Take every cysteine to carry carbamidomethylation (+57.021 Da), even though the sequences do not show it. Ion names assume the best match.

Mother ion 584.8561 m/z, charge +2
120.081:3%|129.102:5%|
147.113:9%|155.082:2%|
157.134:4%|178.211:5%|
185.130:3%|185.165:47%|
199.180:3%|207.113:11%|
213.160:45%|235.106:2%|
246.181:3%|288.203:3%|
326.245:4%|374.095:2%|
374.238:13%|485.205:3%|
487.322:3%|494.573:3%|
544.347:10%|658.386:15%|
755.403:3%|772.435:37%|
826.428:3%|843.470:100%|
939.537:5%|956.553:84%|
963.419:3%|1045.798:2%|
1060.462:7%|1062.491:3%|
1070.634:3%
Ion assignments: 129.10 is y1-H2O+, 147.11 is y1+, 157.13 is int(IA-CO), 185.13 is int(IA), 185.17 is a2+, 213.16 is b2+, 246.18 is y2+, 326.25 is b3+, 374.24 is y4+, 487.32 is y5+, 544.35 is y6+, 658.39 is y7+, 755.40 is y8-NH3+, 772.44 is y8+, 826.43 is y9-NH3+, 843.47 is y9+, 939.54 is y10-NH3+, 956.55 is y10+
First choice: VLIANNGIGAVK
Match probability: 99%
Chemical formula: C52H93N15O15
Precursor error: +0.1 ppm
Measured neutral mass: 1167.698 Da

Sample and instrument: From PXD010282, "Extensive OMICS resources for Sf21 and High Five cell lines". Species listed for the study: Spodoptera frugiperda and Trichoplusia ni. Digestion of the proteins employed trypsin. Multiply charged fragments may be listed at their singly charged m/z, since the data were charge-deconvoluted.